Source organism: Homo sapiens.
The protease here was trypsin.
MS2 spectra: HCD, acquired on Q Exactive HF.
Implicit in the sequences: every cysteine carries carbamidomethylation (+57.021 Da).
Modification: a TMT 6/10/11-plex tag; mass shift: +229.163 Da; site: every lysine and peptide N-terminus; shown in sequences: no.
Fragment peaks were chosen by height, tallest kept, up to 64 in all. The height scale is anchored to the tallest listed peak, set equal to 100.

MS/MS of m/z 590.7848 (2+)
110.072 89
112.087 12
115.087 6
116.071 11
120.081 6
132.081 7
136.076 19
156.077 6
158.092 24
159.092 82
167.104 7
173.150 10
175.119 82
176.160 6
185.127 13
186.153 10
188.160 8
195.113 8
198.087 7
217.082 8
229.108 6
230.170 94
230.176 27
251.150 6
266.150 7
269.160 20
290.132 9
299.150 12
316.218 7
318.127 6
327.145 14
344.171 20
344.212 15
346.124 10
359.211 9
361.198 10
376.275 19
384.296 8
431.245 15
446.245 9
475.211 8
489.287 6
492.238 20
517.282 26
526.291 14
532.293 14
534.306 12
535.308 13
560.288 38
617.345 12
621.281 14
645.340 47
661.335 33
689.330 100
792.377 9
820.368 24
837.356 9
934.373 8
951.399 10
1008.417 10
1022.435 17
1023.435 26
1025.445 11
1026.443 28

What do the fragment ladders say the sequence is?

The 2+ precursor ion, m/z 590.7848, has neutral mass 1179.555 Da.

The y series goes from the C-terminus, and its starting value is water plus a proton (19.018):
y1 175.119: +156.101 = R
y2 361.198: +186.079 = W
y3 492.238: +131.040 = M
y4 621.281: +129.043 = E
y6 837.356: +216.075 = a gap consistent with D + T, or E + S
Between the last y ion and the whole peptide (MH+): 343.21 = N with the terminal +229.16

b series, read from the N-terminus, starting from a proton (1.007):
b1 344.212: +343.205 = N with the terminal +229.16
b2 431.245: +87.033 = S
b3 560.288: +129.043 = E
b4 689.330: +129.042 = E
b5 820.368: +131.038 = M
Gap from the last b ion to MH+ - H2O: 342.18 = a gap consistent with R + W

For the matched peptide, NSEEMWR, the calculated mass is 1179.555 Da.

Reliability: almost certain, 99%
Assigned peaks: 689.33 = b4, 230.17 = cleaved tag, 159.09 = imm. W, 175.12 = y1, 560.29 = b3, 661.34 = a4, 820.37 = b5, 158.09 = y1-NH3, 492.24 = y3, 344.17 = y2-NH3, 344.21 = b1, 431.25 = b2, 621.28 = y4, 532.29 = a3, 112.09 = imm. R-NH3, 346.12 = SEE internal, 361.20 = y2, 837.36 = y6, 792.38 = a5, 475.21 = y3-NH3, 316.22 = a1